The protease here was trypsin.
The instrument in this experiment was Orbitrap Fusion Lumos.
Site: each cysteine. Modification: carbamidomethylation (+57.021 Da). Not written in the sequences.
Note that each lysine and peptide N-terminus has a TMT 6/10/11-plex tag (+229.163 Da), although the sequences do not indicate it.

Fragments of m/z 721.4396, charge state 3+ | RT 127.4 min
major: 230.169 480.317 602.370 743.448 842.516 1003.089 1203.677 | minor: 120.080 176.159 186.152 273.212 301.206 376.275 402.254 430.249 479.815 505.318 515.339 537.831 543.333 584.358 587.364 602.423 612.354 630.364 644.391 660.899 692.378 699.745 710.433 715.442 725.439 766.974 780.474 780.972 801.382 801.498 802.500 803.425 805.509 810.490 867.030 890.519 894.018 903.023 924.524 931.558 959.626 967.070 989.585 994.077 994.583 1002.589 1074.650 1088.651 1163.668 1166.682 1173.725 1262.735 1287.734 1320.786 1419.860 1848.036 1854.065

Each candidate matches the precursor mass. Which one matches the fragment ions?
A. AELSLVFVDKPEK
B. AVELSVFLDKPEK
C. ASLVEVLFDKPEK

Choice A (AELSLVFVDKPEK). Looking at matched b and y ions, we get 28 for A, 13 for B and 13 for C.

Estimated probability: 99%
Annotated peaks:
  120.080 immonium F
  230.169 whole tag
  273.212 a1
  301.206 b1
  376.275 y1
  402.254 a2
  430.249 b2
  480.317 y4^2+
  505.318 y2
  515.339 a3
  537.831 y5^2+
  543.333 b3
  584.358 y3-H2O
  587.364 y6^2+
  602.370 y3
  612.354 b4-H2O
  630.364 b4
  660.899 y7^2+
  710.433 y8^2+
  725.439 b5-H2O
  743.448 b5
  766.974 y9^2+
  780.972 b10^2+
  810.490 y10^2+
  842.516 b6
  867.030 y11^2+
  894.018 b12^2+
  931.558 y12^2+
  959.626 y4
  989.585 b7
  1074.650 y5
  1088.651 b8
  1173.725 y6
  1203.677 b9
  1320.786 y7
  1419.860 y8